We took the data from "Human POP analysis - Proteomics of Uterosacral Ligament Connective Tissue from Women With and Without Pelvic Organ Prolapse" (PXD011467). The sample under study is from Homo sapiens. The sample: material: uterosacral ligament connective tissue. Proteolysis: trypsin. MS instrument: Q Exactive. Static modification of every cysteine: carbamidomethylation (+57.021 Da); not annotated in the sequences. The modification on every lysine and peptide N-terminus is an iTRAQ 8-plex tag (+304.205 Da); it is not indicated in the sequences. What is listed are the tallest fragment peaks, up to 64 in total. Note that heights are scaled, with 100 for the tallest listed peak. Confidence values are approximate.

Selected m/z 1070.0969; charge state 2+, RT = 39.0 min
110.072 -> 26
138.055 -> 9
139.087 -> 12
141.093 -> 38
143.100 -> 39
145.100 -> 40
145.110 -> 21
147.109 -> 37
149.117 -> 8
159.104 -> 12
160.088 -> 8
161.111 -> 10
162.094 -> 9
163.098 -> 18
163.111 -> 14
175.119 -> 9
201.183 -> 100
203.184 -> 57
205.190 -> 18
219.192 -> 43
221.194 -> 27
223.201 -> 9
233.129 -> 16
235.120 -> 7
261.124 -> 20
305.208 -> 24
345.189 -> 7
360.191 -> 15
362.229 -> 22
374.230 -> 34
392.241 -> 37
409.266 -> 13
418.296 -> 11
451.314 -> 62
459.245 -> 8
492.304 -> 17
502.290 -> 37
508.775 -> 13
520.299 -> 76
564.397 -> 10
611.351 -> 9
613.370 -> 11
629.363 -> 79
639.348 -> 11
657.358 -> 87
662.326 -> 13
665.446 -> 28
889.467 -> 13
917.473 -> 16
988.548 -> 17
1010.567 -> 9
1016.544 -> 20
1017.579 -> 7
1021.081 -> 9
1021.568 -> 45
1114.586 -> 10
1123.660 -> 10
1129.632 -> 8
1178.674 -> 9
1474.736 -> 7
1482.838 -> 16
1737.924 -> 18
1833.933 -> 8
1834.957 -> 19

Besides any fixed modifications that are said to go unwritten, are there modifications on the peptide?
No, there is none to report.

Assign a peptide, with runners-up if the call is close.
SQHPYVLTEDTLK (confidence 99%)

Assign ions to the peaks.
[(110.072, "imm H"), (305.208, "intact tag"), (360.191, "PYV internal"), (392.241, "b1+"), (451.314, "y1+"), (492.304, "a2+"), (502.290, "b2-H2O+"), (508.775, "b6++"), (520.299, "b2+"), (564.397, "y2+"), (629.363, "a3+"), (639.348, "b3-H2O+"), (657.358, "b3+"), (665.446, "y3+"), (917.473, "b5+"), (988.548, "a6+"), (1010.567, "y6+"), (1016.544, "b6+"), (1123.660, "y7+"), (1129.632, "b7+"), (1474.736, "b10+"), (1482.838, "y10+")]

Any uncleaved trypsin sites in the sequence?
None present.